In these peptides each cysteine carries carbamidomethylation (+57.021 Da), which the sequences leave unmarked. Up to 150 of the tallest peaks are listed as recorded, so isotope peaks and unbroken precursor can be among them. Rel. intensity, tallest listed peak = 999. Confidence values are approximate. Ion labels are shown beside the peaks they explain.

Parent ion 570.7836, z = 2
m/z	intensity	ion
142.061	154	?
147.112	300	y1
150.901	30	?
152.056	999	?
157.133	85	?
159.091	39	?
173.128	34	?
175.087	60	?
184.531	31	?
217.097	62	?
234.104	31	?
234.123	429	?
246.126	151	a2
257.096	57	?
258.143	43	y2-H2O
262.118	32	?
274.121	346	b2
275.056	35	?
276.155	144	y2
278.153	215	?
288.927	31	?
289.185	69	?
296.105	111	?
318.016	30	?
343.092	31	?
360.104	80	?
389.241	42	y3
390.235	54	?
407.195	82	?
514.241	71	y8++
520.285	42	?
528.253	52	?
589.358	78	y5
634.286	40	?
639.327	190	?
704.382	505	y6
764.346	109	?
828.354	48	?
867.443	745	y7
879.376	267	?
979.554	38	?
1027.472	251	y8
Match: LCYN(deam)SLIEK
Chance of being right: 0.99
Runners-up: n/a
Bond coverage: 7 of 8
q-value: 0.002
Observed mass: 1139.553 Da

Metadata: Biological source: Caenorhabditis elegans. Conditions of this sample: material: whole worm lysate, RNA bait pulldown; time: gravid adult; medium: NGM plates with E. coli HB101. Cleavage enzyme: trypsin. Source instrument: Q Exactive. Charge deconvolution was applied to those fragments whose charge was readable.